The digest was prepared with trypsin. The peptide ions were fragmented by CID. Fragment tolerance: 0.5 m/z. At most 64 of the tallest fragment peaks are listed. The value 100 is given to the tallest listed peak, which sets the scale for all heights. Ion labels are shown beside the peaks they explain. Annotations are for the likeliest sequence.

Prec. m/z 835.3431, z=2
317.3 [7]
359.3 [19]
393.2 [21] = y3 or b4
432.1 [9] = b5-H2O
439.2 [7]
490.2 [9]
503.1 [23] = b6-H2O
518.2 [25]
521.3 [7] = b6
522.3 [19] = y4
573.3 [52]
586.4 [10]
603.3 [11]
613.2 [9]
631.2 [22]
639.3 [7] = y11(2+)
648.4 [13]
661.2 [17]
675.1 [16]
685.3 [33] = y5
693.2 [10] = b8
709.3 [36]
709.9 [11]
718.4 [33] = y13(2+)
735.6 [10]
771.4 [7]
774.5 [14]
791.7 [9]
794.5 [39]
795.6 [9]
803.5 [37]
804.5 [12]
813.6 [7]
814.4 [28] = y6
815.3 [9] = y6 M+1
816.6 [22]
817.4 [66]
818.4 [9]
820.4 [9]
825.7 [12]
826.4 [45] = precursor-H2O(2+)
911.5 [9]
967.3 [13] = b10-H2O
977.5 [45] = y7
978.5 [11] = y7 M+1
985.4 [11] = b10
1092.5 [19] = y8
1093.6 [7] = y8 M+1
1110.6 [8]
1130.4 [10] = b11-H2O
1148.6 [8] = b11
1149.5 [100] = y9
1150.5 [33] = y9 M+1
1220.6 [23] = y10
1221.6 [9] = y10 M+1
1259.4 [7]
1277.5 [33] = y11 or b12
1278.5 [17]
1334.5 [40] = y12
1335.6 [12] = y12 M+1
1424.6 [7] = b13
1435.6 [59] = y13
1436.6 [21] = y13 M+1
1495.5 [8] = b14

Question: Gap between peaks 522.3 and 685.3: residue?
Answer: Measured gap 163.0 versus residue mass 163.1: a match to tyrosine (Y).

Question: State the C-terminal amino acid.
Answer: Arginine (R)

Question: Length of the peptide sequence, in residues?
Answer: Its length is 15 residues.

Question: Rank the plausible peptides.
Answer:
1. SM[Oxidation]TGGAGDYEYEFAR (0.99)

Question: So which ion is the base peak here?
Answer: The peak at m/z 1149.5 belongs to y9, i.e. the last 9 residues (GDYEYEFAR), charge 1+.

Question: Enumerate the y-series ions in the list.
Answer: y4, y5, y6, y7, y8, y9, y10, y11, y12 and y13.

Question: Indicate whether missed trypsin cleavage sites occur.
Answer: There are none.

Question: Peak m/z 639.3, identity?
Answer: That peak, m/z 639.3, is y11(2+): the last 11 residues (GAGDYEYEFAR), charge 2+.